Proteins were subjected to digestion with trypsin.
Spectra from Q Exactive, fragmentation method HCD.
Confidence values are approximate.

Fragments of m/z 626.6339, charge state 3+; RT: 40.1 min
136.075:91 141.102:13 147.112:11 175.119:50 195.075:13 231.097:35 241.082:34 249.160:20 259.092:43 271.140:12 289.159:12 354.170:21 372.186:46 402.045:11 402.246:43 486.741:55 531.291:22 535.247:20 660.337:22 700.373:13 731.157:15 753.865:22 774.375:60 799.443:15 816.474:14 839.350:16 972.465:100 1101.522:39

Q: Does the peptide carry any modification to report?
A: Yes. The peptide carries the following: a diglycine remnant of ubiquitin on K5.

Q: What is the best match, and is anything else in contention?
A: EELYK[GG]EPTNEELNR
Assignment confidence: 0.99

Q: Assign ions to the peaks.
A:
mz,ion
972.465,y8
136.075,Y immonium
774.375,y6
486.741,y8++
175.119,y1
372.186,int. K[GG]E
402.246,y3
259.092,b2
1101.522,y9
231.097,a2
241.082,b2-H2O
660.337,y5
531.291,y4
753.865,y11++
354.170,b3-H2O
535.247,b4
289.159,y2

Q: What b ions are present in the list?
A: b2 and b4.

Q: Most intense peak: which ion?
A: The ion y8 accounts for m/z 972.465: the last 8 residues (PTNEELNR), charge 1+.